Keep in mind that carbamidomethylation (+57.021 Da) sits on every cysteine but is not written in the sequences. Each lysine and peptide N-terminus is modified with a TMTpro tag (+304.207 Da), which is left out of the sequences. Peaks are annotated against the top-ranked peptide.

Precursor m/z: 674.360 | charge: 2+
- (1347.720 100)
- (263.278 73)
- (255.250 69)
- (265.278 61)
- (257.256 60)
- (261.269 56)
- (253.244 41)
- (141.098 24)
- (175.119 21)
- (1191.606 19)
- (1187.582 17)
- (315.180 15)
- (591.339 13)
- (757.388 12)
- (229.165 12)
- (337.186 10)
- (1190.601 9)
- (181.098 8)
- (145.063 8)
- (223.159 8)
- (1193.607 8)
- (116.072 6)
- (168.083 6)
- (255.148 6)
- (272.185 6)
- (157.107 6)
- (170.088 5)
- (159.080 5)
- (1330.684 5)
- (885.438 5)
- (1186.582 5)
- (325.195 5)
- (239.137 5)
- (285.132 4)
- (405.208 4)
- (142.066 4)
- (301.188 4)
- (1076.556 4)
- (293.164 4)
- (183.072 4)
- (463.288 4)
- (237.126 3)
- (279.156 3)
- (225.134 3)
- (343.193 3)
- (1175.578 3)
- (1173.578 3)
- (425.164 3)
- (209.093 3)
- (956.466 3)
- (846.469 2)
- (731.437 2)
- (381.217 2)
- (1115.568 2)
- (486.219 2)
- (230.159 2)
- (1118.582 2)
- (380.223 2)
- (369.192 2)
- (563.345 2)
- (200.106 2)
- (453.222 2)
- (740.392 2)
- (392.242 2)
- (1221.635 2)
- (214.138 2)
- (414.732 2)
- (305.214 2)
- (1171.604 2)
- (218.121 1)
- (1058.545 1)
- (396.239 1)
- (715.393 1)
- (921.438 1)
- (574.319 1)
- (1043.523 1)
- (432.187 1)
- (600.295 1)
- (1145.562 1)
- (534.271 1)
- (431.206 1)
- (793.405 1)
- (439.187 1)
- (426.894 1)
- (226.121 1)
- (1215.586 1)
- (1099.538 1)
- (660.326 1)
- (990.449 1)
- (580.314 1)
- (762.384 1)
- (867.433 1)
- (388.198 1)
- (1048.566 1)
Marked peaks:
  175.119 y1 +R
  660.326 y6
  757.388 y7 +P
  885.438 y8 +Q
  956.466 y9 +A
  392.242 b1 +S
  463.288 b2 +A
  591.339 b3 +Q
  846.469 b6 +PAS
  1076.556 b8 +TE
  157.107 y1-H2O
  255.148 y2-NH3
  867.433 y8-H2O
  574.319 b3-NH3
  1058.545 b8-H2O
  563.345 a3
  1347.720 parent
  305.214 cleaved tag
Candidate peptides:
1. SAQPASTEPR: 90%
Mods: only the fixed ones
Theoretical neutral mass: 1346.7115 Da
Share of listed intensity explained: 22%
Bonds covered: 7 of 9
Measured neutral mass: 1346.705 Da
Residues the ladder does not order: A5-S6, T7-E8

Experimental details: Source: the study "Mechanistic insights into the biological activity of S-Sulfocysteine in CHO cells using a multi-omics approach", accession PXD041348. Biological source: Cricetulus griseus. Experimental condition: run type: fraction series; strain: CHO-K1 GS; material: cells; extract: tryptic peptides, high pH reversed-phase fraction; fraction: fraction 1. Digest: trypsin. The instrument in this experiment was timsTOF Pro.